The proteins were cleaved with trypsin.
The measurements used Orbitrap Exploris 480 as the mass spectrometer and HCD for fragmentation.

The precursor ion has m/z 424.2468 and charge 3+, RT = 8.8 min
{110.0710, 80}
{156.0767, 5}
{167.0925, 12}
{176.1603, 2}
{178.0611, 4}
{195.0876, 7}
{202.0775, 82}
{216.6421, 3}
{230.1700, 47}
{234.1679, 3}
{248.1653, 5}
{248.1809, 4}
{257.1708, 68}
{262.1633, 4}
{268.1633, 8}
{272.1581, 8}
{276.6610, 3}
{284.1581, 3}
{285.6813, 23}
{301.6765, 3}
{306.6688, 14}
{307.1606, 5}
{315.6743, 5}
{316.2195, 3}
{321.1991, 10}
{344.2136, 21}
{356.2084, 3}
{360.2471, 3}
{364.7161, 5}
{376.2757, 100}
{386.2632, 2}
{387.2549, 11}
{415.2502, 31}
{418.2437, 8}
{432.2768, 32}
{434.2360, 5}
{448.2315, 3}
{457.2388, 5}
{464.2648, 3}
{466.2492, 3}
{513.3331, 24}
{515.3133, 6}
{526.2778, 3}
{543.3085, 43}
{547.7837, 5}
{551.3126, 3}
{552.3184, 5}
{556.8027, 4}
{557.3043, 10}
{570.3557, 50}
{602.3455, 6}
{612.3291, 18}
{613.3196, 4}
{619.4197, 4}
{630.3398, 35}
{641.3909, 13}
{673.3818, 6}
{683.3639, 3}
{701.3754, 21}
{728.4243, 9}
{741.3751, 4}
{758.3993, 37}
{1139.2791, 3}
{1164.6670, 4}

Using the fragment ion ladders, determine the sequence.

The neutral mass calculated from the precursor m/z 424.2468 and charge 3+ is 1269.719 Da.

y series from the C-terminal end, starting value H2O + H+ (19.018):
y1 376.2757: +357.2579 = K(+229.16)
y2 513.3331: +137.0574 = H
y3 570.3557: +57.0226 = G
y4 641.3909: +71.0352 = A
y5 728.4243: +87.0334 = S
Interval from the last y ion to the full peptide (MH+): 542.30 = unidentified residues

b ions, from the N-terminus, starting at a proton (1.007):
b1 344.2136: +343.2063 = N with the terminal +229.16
b2 415.2502: +71.0366 = A
b3 543.3085: +128.0583 = Q
b4 630.3398: +87.0313 = S
b5 701.3754: +71.0356 = A
b6 758.3993: +57.0239 = G
Gap from the last b ion to MH+ - H2O: 494.32 = a gap that may be H + K(+229.16) (this step gives no order)

It matches (+229.16)-NAQSAGHK(+229.16), which is 1269.720 Da by calculation.

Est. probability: 99%
Peak labels: imm. H (110.0710) | int GH-CO (167.0925) | int GH (195.0876) | whole tag (230.1700) | y2++ (257.1708) | y3++ (285.6813) | a1 (316.2195) | y4++ (321.1991) | b1 (344.2136) | y5++ (364.7161) | y1 (376.2757) | a2 (387.2549) | b2 (415.2502) | parent-H2O+++ (418.2437) | b7++ (448.2315) | y7++ (464.2648) | y2 (513.3331) | a3 (515.3133) | b3-NH3 (526.2778) | b3 (543.3085) | y3 (570.3557) | a4 (602.3455) | b4-H2O (612.3291) | b4-NH3 (613.3196) | b4 (630.3398) | y4 (641.3909) | a5 (673.3818) | b5-H2O (683.3639) | b5 (701.3754) | y5 (728.4243) | b6-NH3 (741.3751) | b6 (758.3993)